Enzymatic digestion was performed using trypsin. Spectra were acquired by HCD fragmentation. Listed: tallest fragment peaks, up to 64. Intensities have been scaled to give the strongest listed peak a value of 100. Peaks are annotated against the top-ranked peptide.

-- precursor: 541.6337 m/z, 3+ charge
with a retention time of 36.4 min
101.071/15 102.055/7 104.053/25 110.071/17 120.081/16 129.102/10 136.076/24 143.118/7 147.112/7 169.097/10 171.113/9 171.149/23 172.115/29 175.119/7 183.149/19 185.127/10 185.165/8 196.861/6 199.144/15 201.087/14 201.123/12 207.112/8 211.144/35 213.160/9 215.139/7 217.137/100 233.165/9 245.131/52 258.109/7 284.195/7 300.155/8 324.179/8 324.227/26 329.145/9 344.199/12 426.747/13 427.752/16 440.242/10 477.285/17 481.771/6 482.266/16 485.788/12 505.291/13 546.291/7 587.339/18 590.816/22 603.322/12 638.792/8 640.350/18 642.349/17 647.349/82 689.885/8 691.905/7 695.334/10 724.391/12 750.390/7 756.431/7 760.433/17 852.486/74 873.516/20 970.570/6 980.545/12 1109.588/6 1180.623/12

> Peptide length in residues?
Its length is 14 residues.

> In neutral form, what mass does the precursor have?
From (m/z − 1.00728) × 3 we get 1621.879 Da.

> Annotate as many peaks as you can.
217.14 is a2, 852.49 is y7, 245.13 is b2, 211.14 is internal-PL, 104.05 is Imm-M, 171.15 is internal-VV-CO, 590.82 is y10^2+, 183.15 is internal-PL-CO, 640.35 is y11^2+, 110.07 is Imm-H, 642.35 is y5, 482.27 is y8-NH3^2+, 199.14 is internal-VV, 101.07 is Imm-Q, 201.09 is internal-AE, 505.29 is y4, 426.75 is y7^2+, 344.20 is b3, 1180.62 is y10, 980.55 is y8, 129.10 is y1-H2O, 329.15 is internal-AEQ, 171.11 is internal-VA, 213.16 is internal-LV, 689.89 is y12^2+, 300.16 is internal-VAE, 185.17 is internal-LV-CO, 546.29 is y9-H2O^2+, 102.06 is Imm-E, 143.12 is internal-VA-CO, 258.11 is internal-EQ, 147.11 is y1, 1109.59 is y9

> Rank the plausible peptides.
MLVVAEQPLHAMRK
P(correct): 99%
Alternative assignments: none

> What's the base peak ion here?
The m/z 217.137 peak is a2, meaning the first 2 residues (ML), charge 1+, minus CO.

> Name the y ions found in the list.
y1, y4, y5, y7, y8, y9, y10, y11 and y12.